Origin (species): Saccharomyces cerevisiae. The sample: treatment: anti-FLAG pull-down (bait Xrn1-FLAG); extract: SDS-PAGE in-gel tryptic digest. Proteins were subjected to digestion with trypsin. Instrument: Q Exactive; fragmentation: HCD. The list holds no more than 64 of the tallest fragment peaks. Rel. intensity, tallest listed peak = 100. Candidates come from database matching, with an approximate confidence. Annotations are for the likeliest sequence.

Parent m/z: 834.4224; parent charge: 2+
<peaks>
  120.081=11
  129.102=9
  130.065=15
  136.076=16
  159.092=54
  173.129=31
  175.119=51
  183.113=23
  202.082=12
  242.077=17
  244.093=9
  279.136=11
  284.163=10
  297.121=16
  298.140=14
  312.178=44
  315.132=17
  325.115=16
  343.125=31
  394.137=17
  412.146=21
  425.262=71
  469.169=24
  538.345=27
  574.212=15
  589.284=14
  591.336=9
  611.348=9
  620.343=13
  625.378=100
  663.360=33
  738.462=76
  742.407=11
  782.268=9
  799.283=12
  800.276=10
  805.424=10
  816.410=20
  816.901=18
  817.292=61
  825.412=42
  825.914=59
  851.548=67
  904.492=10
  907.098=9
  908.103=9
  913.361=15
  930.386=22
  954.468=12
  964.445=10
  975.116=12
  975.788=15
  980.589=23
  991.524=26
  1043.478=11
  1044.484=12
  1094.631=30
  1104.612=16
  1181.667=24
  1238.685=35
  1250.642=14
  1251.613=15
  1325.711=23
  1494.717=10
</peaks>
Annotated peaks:
y1	175.119
int. SN	202.082
b3	242.077
int. NE	244.093
y2	312.178
a4	315.132
b4-H2O	325.115
b4	343.125
b5-H2O	412.146
y3	425.262
b6-H2O	469.169
y4	538.345
b7	574.212
y10(2+)	591.336
y5	625.378
y12(2+)	663.360
y6	738.462
b9-H2O	799.283
b9-NH3	800.276
b9	817.292
precursor-H2O(2+)	825.412
precursor-NH3(2+)	825.914
y7	851.548
b10-NH3	913.361
b10	930.386
y8	980.589
y9	1094.631
y10	1181.667
y11	1238.685
y12	1325.711
Sequence: SN(-nh3)GTSGSNELLSILHR (moderate, 65%)
Neutral mass: 1666.830 Da